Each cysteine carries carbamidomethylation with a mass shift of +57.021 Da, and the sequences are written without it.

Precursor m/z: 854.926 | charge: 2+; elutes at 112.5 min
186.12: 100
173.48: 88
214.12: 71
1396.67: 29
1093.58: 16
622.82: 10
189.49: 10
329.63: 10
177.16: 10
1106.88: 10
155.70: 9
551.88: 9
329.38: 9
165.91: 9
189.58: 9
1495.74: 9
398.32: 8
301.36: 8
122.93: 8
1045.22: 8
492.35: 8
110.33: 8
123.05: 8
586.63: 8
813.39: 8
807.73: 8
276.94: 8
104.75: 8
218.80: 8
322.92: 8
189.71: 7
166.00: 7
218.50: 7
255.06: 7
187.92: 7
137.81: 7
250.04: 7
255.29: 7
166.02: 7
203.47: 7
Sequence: NVVDGMDTLEEFLVK
Match confidence: toss-up, 60%
Fragment annotation: [(186.12, "a2"), (214.12, "b2"), (1396.67, "y12"), (1093.58, "y9"), (1495.74, "y13")]

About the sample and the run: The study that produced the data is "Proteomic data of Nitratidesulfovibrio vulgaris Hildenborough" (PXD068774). Organism(s): Nitratidesulfovibrio vulgaris str. Hildenborough. Experimental condition: strain: Hildenborough DSM 644; material: whole cell pellet; treatment: no sulfamethoxazole; dose: 0 µM; medium: hydrogen, acetate, sulfate; time: day 31, late stationary phase; extract: tryptic digest of crude extract. Peptides were produced with trypsin as the protease. MS/MS on Orbitrap Fusion, fragmentation by HCD.